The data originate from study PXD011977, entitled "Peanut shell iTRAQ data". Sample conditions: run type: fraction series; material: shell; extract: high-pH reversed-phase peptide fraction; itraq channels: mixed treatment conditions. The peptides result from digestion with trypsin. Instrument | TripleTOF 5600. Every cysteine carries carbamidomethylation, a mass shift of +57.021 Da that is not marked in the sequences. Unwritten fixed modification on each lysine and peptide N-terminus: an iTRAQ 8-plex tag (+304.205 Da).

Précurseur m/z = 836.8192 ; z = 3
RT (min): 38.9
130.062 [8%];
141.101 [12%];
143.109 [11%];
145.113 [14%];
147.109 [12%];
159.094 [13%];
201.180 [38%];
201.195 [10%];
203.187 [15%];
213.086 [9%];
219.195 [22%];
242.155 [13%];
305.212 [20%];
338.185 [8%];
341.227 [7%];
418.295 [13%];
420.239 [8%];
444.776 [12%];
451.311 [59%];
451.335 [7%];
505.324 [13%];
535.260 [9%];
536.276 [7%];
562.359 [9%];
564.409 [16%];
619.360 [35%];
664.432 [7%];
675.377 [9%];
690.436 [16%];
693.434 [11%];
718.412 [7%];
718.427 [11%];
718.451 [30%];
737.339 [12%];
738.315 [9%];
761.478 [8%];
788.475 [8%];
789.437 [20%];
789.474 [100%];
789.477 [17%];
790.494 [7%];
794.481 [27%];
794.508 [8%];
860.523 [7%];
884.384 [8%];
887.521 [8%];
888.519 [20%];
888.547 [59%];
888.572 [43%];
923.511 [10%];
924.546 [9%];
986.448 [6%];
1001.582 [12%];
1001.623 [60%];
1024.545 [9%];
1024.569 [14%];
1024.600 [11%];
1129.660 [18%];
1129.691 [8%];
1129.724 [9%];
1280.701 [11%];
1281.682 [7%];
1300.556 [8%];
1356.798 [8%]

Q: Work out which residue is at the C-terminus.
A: K = lysine.

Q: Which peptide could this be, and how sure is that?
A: LSGGVAVIQVGAQTETELK
Est. probability: 99%
Other candidates: n/a

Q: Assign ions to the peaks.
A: {"451.311": "y1", "564.409": "y2", "693.434": "y3", "794.481": "y4", "1024.569": "y6", "1280.701": "y9", "418.295": "b1", "505.324": "b2", "562.359": "b3", "619.360": "b4", "718.451": "b5", "789.477": "b6", "888.547": "b7", "1001.623": "b8", "1129.691": "b9", "1356.798": "b12", "761.478": "a6", "305.212": "whole tag"}